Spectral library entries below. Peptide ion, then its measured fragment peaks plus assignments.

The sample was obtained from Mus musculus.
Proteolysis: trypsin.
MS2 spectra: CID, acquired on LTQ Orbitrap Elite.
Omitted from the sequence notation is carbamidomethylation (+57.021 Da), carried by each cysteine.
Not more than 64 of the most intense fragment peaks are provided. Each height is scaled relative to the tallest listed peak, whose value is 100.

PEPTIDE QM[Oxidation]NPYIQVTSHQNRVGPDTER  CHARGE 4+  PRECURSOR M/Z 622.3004
173.459  8
259.074  13 (b2-NH3)
302.631  10
373.117  21 (b3-NH3)
373.171  10
405.209  17 (y3)
499.577  15 (y13+++)
525.017  12 (y18++++)
525.268  15 (y18++++ 13C)
532.600  15 (y14+++)
545.248  14
551.247  10
553.529  17 (y19++++)
553.779  24 (y19++++ 13C)
554.029  21 (y19++++ 13C2)
569.282  11
569.614  21
575.287  36 (y15+++)
575.621  54 (y15+++ 13C)
583.937  13
584.270  27
586.292  12 (y10++)
593.282  8
593.527  9
598.287  7
601.801  17
602.050  31
602.298  33
602.788  7
603.279  11
605.229  10
612.979  27 (y16+++)
613.314  43 (y16+++ 13C)
613.543  36
613.792  48
614.045  45
614.539  10
616.282  9
618.299  19
618.550  31
632.248  24 (b5-H2O)
633.241  20
654.822  18 (y11++)
667.335  13 (y17+++)
677.309  7
688.665  11
688.996  19
698.339  21 (y12++)
699.687  100 (y18+++)
734.331  37
737.702  61 (y19+++)
745.333  15 (b6-H2O)
746.324  15
748.863  57 (y13++)
765.358  8
765.691  13
790.373  10
798.397  37 (y14++)
825.867  14
826.366  26
833.401  9
862.426  31 (y15++)
873.392  14 (b7-H2O)
875.906  9
Estimated probability: 99%

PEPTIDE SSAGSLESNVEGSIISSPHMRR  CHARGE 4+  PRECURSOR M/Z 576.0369
392.205  6 (y6++)
408.178  3
435.722  8 (y7++)
451.234  4
452.722  9
457.240  3 (y12+++)
457.714  4
458.214  5
466.720  19
490.262  4 (y13+++)
490.594  4 (y13+++ 13C)
492.264  48 (y8++)
503.248  5 (b6)
528.273  3 (y14+++)
531.241  11
544.506  5
544.756  24
545.007  100
545.257  39
546.002  5
548.820  5
549.309  4
552.749  8
553.000  42
553.250  20
555.503  5
555.750  10
556.002  46
556.252  19
557.022  3
557.286  12 (y15+++)
562.779  3
563.029  4
563.278  5
567.033  5
567.283  24
567.534  37
592.323  5 (y10++)
600.302  4 (y16+++)
600.636  5 (y16+++ 13C)
620.832  43 (y11++)
632.287  12 (b7)
632.614  5
637.995  5 (y17+++)
650.804  15
659.809  6
676.350  8 (y12-H2O++)
685.354  63 (y12++)
686.004  5
703.408  4
704.020  5
709.693  10 (y20+++)
716.353  3
734.888  10 (y13++)
741.382  3
750.849  6
756.401  3
760.367  3
799.925  4
802.465  5
828.428  3
833.363  16 (b9)
835.427  3 (y15++)
932.436  5 (b10)
Estimated probability: 99%

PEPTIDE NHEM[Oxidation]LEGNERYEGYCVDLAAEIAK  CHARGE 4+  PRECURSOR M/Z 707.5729
358.222  5 (y7++)
375.133  11 (internal-CVD)
415.734  6 (y8++)
443.748  6
460.276  22 (y4)
465.269  9 (y9++)
522.301  7
531.313  76 (y5)
545.283  8 (y10++)
580.246  5 (b14+++)
585.918  8
586.252  9
595.215  5
602.351  100 (y6)
603.249  13
611.991  10
633.586  27 (b15+++)
633.920  37 (b15+++ 13C)
635.389  9
636.272  36
666.608  23 (b16+++)
678.376  10
686.837  7
696.013  4
701.392  5
701.697  7
715.435  31 (y7)
733.313  4
742.646  51 (b18+++)
743.846  10
749.429  15
759.816  15 (b12++)
760.317  17 (b12++ 13C)
760.673  7
760.963  8
766.325  67 (b19+++)
779.409  11
788.328  16 (b13++)
789.320  5
790.000  21 (b20+++)
800.388  6
812.450  6 (y8-H2O)
830.461  80 (y8)
833.019  12 (b21+++)
835.947  6
836.449  9
869.858  55 (b14++)
870.706  13 (b22+++)
871.048  26 (b22+++ 13C)
886.496  5
894.398  20 (b23+++)
895.380  18
904.372  18
917.502  5
929.530  26 (y9)
949.876  44 (b15++)
957.525  6
974.998  14
999.409  18 (b16++)
1051.474  5
1056.923  57 (b17++)
1089.553  5 (y10)
1235.580  8
1249.517  5
Estimated probability: 99%